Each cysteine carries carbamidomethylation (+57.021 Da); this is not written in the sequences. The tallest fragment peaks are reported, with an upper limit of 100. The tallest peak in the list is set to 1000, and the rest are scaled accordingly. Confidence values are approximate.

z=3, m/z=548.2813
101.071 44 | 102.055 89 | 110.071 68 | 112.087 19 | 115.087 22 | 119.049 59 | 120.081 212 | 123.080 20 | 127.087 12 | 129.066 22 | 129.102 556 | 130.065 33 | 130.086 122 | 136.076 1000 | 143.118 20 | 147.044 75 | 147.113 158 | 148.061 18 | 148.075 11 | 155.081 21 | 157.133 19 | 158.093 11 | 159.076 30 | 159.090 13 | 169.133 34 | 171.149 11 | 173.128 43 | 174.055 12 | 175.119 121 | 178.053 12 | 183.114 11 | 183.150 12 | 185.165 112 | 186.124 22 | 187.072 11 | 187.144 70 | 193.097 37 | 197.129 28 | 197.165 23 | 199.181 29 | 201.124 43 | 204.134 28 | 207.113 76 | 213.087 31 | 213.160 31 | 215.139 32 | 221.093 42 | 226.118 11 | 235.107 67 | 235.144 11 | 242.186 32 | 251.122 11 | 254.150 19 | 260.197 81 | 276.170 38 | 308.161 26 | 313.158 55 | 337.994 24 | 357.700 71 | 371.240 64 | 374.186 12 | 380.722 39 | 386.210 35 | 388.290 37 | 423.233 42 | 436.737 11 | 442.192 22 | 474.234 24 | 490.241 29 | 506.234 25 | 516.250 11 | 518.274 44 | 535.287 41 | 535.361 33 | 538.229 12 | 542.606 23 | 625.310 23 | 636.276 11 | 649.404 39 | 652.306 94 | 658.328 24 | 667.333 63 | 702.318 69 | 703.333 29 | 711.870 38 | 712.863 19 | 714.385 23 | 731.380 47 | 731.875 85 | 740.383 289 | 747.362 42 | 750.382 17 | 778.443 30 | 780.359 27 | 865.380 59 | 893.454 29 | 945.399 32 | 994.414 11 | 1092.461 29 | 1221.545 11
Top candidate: YGERFPDENFKLK
Assignment confidence: high, 99%
Competing matches: n/a
Formula: C76H111N19O22
Precursor error: +4.2 ppm
Intensity explained: 58%
From protein: Peptidyl-prolyl cis-trans isomerase B (PPIB, P23284)
Protein's organism: Homo sapiens
Measured neutral mass: 1641.822 Da
Order not shown by the fragments: E3-R4, F5-D7
Explained peaks: 102.055 [imm(E)]; 112.087 [imm(R-NH3)]; 120.081 [imm(F)]; 129.102 [y1-H2O]; 130.086 [y1-NH3]; 136.076 [imm(Y)]; 147.113 [y1]; 159.076 [int(GE-CO)]; 187.072 [int(GE)]; 193.097 [a2]; 213.087 [int(PD)]; 221.093 [b2]; 242.186 [y2-H2O]; 260.197 [y2]; 276.170 [int(FK)]; 380.722 [y6-H2O++]; 388.290 [y3]; 490.241 [int(GERF)]; 506.234 [b4]; 535.361 [y4]; 542.606 [p-NH3+++]; 636.276 [b5-NH3]; 649.404 [y5]; 711.870 [y11++]; 731.380 [y12-H2O++]; 731.875 [y12-NH3++]; 740.383 [y12++]; 778.443 [y6]; 865.380 [b7]; 994.414 [b8]

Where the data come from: The sample under study is from Homo sapiens. Conditions of this sample: strain: primary erythroid progenitor (CFU-E) cells; material: whole cell lysate; clinical group: healthy donor; treatment: unstimulated, growth factor deprived; method: label-free LC-MS/MS, Q Exactive. MS2 fragmentation method: HCD.